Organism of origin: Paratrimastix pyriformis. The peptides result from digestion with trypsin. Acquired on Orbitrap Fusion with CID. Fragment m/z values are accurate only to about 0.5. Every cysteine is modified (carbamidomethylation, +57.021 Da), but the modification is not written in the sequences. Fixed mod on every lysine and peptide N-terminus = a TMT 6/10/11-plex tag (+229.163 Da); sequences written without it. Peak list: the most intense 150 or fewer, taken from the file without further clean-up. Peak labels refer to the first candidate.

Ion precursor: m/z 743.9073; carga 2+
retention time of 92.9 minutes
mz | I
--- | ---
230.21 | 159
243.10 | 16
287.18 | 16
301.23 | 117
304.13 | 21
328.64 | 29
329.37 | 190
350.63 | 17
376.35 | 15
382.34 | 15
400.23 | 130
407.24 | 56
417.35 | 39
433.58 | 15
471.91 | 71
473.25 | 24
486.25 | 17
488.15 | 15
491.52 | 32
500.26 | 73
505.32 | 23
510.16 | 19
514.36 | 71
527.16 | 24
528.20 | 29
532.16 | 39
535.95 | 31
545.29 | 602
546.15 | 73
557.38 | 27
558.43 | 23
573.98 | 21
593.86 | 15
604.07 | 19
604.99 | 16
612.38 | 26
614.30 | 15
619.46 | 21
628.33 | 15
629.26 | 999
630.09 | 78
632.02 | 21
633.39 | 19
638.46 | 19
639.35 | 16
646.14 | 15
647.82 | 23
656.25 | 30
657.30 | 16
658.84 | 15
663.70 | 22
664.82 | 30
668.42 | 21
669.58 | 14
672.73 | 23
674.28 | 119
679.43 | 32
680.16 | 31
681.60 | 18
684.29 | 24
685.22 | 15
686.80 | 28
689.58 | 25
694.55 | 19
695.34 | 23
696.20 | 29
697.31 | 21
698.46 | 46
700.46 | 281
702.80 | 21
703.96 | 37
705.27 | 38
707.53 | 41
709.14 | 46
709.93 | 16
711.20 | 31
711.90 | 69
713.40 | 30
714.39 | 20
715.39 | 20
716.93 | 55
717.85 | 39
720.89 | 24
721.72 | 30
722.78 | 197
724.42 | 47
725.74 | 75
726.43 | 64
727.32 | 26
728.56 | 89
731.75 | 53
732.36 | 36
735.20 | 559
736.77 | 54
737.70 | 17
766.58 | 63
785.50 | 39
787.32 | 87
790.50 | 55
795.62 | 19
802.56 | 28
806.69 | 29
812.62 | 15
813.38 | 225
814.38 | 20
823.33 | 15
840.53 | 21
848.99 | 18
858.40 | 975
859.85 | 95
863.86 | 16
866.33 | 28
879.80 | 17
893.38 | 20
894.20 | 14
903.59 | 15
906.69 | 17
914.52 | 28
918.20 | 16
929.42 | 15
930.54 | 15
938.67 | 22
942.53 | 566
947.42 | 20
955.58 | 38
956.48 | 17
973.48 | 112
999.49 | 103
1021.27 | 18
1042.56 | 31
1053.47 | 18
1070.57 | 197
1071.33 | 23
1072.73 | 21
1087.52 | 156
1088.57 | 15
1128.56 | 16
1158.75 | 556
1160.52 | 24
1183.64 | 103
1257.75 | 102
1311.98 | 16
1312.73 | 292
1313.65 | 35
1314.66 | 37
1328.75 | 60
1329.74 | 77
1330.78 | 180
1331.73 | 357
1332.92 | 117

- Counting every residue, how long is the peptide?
  12 residues in total.

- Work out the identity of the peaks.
  629.26 b4, 858.40 y8, 545.29 y5, 942.53 b7, 735.20 prec-H2O 2+, 1158.75 y11, 1312.73 b11, 700.46 b5, 813.38 b6, 1070.57 b9, 329.37 b1, 1087.52 y10, 400.23 b2, 674.28 y6, 301.23 a1, 973.48 y9, 1183.64 b10, 999.49 b8, 787.32 y7, 630.09 b4 isotope, 546.15 y5 isotope, 514.36 b3, 785.50 a6, 417.35 y3, 1313.65 b11 isotope, 1042.56 a9, 656.25 y6-H2O, 914.52 a7, 612.38 b4-NH3, 304.13 y2, 840.53 y8-H2O, 814.38 b6 isotope, 1088.57 y10 isotope

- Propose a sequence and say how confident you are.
  VANDALEGALER (confidence 99%)

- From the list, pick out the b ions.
  b1, b2, b3, b4, b5, b6, b7, b8, b9, b10 and b11.

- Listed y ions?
  y2, y3, y5, y6, y7, y8, y9, y10 and y11.